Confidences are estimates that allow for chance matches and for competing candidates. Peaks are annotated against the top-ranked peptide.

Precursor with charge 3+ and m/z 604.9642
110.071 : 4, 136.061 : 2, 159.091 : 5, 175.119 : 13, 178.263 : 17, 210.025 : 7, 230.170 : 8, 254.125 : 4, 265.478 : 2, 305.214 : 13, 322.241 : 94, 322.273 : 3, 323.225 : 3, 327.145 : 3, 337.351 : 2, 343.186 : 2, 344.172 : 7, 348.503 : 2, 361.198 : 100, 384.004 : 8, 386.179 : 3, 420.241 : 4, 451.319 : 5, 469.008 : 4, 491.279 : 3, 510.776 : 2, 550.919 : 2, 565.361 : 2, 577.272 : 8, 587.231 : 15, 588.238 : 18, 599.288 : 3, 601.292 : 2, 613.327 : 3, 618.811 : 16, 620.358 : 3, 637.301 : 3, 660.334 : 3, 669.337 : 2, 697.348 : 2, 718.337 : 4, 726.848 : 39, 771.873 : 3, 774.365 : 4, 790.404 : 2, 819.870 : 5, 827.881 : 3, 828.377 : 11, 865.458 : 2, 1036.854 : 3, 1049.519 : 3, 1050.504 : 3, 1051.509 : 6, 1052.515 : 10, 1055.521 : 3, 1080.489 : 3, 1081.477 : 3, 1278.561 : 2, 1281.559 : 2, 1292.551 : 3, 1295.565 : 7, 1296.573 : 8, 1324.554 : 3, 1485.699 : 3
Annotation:
- 175.119: y1
- 361.198: y2
- 577.272: y4
- 613.327: y7^2+
- 771.873: y10^2+
- 386.179: b3
- 588.238: b5
- 510.776: b6^2+
- 618.811: b8^2+
- 669.337: b9^2+
- 726.848: b10^2+
- 343.186: y2-H2O
- 344.172: y2-NH3
- 254.125: b2-NH3
- 660.334: b9-H2O^2+
- 718.337: b10-NH3^2+
- 599.288: parent-NH3^3+
- 159.091: immonium W
- 305.214: tag ion
Peptide candidates:
- NRDSDK(+304.21)TDTDWR - 0.99
Mods: a TMTpro tag on K6
Chemical formula: C68[13C]7H118N22[15N]2O28
Calculated mass: 1811.8723 Da
Error: -0.8 ppm
Matched intensity: 46%
Backbone bonds with an ion: 8 of 11
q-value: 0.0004
Source protein: Eukaryotic translation initiation factor 4B (Eif4b, Q8BGD9)
Precursor neutral mass: 1811.871 Da
Order not shown by the fragments: N1-R2, S4-D5, T7-D8

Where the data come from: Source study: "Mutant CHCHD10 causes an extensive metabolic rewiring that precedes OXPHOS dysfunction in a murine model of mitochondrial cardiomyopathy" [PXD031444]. Organism(s): Mus musculus. Recorded for this sample: material: heart. The peptides come from proteins digested with trypsin. Instrument: Orbitrap Fusion Lumos (fragmentation by HCD).